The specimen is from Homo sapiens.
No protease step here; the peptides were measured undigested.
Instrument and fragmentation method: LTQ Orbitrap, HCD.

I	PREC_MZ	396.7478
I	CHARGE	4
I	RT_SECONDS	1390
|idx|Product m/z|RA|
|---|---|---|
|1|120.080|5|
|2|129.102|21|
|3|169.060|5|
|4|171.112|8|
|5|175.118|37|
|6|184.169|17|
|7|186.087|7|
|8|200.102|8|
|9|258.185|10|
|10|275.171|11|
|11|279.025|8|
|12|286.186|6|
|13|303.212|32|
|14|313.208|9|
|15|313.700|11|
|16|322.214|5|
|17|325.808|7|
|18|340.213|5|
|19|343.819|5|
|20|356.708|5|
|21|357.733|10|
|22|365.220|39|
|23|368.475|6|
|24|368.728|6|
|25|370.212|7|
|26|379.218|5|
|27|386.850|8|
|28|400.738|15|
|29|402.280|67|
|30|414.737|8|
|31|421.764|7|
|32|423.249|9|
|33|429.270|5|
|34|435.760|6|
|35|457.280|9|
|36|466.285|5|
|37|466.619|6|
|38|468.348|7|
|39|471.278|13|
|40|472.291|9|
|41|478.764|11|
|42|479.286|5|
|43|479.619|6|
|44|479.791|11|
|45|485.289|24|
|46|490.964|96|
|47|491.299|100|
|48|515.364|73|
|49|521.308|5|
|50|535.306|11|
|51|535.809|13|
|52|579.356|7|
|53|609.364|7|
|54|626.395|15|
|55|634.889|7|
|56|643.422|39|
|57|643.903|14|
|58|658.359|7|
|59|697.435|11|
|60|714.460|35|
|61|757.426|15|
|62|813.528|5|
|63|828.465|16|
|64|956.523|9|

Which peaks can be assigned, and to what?
175.118 y1
303.212 y2
402.280 y3
515.364 y4
258.185 y4^2
643.422 y5
322.214 y5^2
714.460 y6
357.733 y6^2
813.528 y7
579.356 y10^2
429.270 y11^3
490.964 y13^3
368.475 y13^4
171.112 b2
435.760 b8^2
471.278 b9^2
535.306 b10^2
286.186 y2-NH3
626.395 y5-NH3
313.700 y5-NH3^2
697.435 y6-NH3
634.889 y11-NH3^2
186.087 int GQ
200.102 int AQ
368.728 y13^4 13C
491.299 y13^3 13C
535.809 b10^2 13C

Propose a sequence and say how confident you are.
  IGQKRSTVAQLVKR, 0.99